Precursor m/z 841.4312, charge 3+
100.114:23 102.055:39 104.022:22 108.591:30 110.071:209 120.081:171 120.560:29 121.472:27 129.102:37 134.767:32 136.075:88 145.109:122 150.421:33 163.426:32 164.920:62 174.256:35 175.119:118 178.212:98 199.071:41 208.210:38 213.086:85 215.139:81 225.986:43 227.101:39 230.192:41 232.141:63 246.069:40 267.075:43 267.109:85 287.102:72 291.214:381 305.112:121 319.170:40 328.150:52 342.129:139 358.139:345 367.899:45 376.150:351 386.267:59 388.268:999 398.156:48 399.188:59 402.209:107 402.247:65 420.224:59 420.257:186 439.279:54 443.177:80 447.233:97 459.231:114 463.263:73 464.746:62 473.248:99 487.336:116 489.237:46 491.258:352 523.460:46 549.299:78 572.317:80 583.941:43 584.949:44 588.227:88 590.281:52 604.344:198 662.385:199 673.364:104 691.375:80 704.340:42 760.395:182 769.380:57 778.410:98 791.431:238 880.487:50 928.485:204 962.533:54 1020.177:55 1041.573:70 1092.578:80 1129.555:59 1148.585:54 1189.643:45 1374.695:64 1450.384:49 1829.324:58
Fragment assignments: 291.214 y1, 420.257 y2, 549.299 y3, 662.385 y4, 791.431 y5, 928.485 y6, 464.746 y6^2, 1041.573 y7, 1374.695 y10, 232.141 b1, 319.170 b2, 420.224 b3, 491.258 b4, 604.344 b5, 691.375 b6, 778.410 b7, 962.533 b9, 1148.585 b11, 402.247 y2-18, 402.209 b3-18, 473.248 b4-18, 673.364 b6-18, 760.395 b7-18, 463.263 a4, 267.109 internal-HE, 102.055 immonium E, 110.071 immonium H, 120.081 immonium F, 145.109 cleaved tag
Leading candidate: [iTRAQ4plex]-SSTAISSIAADGEFLHELEEK[iTRAQ4plex], 99%
Formula: C104[13C]6H176N26[15N]2O39
Monoisotopic mass: 2521.2791 Da
Mass error: -2.9 ppm
Cleavages seen: 16 of 20
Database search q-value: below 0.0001
Protein's organism: Mus musculus
Observed mass: 2521.272 Da

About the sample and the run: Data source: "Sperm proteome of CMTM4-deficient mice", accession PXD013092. Sample organism: Mus musculus. Sample details: material: sperm; itraq mix: Cmtm4 knockout and wild type. The protein sample was treated with trypsin for digestion. The instrument in this experiment was Q Exactive.